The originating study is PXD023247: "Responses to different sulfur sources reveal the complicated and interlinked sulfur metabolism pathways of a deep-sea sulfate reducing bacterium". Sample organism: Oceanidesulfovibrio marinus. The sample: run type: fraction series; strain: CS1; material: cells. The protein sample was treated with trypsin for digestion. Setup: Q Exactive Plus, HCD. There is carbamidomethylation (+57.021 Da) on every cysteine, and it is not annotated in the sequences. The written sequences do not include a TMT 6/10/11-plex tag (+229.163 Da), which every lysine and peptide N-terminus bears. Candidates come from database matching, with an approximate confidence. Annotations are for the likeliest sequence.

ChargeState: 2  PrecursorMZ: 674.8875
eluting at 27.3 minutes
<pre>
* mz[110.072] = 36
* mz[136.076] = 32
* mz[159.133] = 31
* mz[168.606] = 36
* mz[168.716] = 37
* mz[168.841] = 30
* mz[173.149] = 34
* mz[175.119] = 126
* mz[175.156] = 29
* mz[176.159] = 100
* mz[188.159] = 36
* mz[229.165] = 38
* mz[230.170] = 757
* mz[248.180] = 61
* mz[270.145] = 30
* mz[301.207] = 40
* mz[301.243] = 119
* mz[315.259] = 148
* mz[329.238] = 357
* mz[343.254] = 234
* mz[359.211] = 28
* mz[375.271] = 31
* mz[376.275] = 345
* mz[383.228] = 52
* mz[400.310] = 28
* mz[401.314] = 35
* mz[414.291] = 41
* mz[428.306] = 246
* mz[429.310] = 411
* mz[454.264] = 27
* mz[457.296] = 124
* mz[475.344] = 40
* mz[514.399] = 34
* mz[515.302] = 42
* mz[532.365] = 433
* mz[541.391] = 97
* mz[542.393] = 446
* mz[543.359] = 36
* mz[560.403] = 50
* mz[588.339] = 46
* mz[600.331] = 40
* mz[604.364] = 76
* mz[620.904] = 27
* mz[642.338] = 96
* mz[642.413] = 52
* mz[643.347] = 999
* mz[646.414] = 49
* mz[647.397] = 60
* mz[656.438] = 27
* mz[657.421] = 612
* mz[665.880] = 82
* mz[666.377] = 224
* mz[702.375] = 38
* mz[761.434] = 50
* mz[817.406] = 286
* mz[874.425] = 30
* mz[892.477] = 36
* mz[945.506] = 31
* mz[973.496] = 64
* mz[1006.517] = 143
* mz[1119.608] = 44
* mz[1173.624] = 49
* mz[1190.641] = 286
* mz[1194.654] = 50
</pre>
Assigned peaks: 230.170 cleaved tag, 315.259 a1, 343.254 b1, 376.275 y1, 457.296 b2, 475.344 y2, 532.365 y3, 588.339 b3, 647.397 y4, 665.880 p-H2O^2, 666.377 p-NH3^2, 702.375 b4, 761.434 y5, 817.406 b5, 874.425 b6, 892.477 y6, 945.506 a7, 973.496 b7, 1006.517 y7
Call: INMNDGVK
Confidence: 99%
Modifications: only the fixed ones | Elemental formula: C52[13C]8H103N13[15N]2O17S | Order taken from the database: none